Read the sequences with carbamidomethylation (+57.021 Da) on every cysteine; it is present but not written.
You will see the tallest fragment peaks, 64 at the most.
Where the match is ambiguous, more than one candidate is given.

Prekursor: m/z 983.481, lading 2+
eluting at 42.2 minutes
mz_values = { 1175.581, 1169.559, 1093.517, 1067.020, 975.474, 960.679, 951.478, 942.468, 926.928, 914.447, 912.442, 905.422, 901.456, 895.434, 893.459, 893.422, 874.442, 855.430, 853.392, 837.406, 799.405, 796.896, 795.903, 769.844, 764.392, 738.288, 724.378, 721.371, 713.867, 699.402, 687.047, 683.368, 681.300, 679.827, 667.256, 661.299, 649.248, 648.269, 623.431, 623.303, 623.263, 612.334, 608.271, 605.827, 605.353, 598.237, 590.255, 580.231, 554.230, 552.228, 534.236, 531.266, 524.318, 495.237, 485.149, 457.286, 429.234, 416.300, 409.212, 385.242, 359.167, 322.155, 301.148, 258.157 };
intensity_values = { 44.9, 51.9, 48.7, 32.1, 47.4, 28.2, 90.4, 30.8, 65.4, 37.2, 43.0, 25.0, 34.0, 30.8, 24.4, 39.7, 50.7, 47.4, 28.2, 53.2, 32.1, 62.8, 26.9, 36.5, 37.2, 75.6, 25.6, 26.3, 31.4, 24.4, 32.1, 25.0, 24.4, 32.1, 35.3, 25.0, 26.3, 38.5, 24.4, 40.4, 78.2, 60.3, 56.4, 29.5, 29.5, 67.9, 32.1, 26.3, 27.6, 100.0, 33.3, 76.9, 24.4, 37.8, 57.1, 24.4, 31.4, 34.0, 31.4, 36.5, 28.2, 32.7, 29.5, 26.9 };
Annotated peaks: y(2)-CH4SO at 258.157, y(2) at 322.155, y(4) at 534.236, b(5)-H2O at 590.255, b(5) at 608.271, y(10) 2+ at 623.303, y(5) at 648.269, b(6) at 721.371, y(13) 2+ at 795.903, y(14) 2+ at 853.392, y(7) at 874.442, y(15) 2+ at 926.928, precursor-CH4SO 2+ at 951.478
Best hit: LFDTMIAHYLINPDM[+15.9949]R (99%)
Modifications: oxidation on M15; Intensity explained: 22%; Bonds covered: 9 of 15; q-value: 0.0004; Neutral mass: 1964.947 Da; Residues the ladder does not order: T4-M5, A7-Y9, P13-D14, M15-R16

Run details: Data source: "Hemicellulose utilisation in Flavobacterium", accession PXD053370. Organism(s): Flavobacterium sp. F52. The proteins were cleaved with trypsin. Instrument used: Orbitrap Fusion.